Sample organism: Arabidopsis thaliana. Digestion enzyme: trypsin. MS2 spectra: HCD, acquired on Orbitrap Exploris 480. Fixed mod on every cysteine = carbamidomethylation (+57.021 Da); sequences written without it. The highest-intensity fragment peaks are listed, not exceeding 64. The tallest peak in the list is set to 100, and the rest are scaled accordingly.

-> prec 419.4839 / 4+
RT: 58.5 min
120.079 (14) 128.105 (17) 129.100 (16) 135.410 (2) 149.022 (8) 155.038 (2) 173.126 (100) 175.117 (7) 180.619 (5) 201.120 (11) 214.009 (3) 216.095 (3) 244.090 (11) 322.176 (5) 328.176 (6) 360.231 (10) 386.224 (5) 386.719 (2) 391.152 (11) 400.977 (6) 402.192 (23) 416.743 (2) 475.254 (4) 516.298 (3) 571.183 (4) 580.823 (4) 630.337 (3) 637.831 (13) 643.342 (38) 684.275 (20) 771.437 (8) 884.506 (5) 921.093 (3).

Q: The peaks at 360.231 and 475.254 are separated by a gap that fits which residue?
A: The observed gap, 115.023, agrees with the residue mass of aspartate (D), 115.027.

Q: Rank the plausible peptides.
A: SLSINEFLKPADGKR - 99%

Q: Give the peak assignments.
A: 120.079 = immonium F, 173.126 = a2+, 175.117 = y1+, 180.619 = y3++, 201.120 = b2+, 216.095 = NE-CO internal, 244.090 = NE internal, 322.176 = y6++, 360.231 = y3+, 386.224 = y7++, 475.254 = y4+, 516.298 = y9++, 580.823 = y10++, 637.831 = y11++, 643.342 = y6+, 771.437 = y7+

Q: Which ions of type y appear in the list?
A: y1, y3, y4, y6, y7, y9, y10 and y11.

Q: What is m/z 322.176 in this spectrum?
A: Assignment for m/z 322.176: y6++, i.e. the last 6 residues (PADGKR), charge 2+.

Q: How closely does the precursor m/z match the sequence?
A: The mass error is -2.1 ppm, as the calculated m/z is 419.4848.

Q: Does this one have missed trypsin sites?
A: The missed-cleavage count is 1, with no cut after K14.